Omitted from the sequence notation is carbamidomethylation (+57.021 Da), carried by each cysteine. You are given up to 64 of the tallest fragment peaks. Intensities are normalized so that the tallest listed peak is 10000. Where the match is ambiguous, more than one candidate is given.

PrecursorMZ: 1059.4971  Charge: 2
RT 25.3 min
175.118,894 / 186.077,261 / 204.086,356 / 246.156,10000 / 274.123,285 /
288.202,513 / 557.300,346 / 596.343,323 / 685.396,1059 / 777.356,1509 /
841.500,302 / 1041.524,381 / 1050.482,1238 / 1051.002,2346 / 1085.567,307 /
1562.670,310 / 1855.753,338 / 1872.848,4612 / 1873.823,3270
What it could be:
1. LCVGNTEGSDEDRKPVDAR: fairly high
Elemental formula: C84H140N28O34S
Monoisotopic mass: 2116.9807 Da
Mass error: -0.5 ppm
Organism: Dreissena polymorpha
Order not shown by the fragments: L1-C2, V3-D10, E11-D12, P15-D17
Fragment annotation: y2 = 246.16, b17 = 1872.85, parent-H2O 2+ = 1050.48, y6 = 685.40, y1 = 175.12, y5 = 557.30, y9 = 1085.57, y7 = 841.50, b2 = 274.12

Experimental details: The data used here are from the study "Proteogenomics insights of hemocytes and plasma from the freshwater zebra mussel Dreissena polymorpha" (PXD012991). Derived from Dreissena polymorpha. The protein sample was treated with trypsin for digestion. The measurements were made on Q Exactive.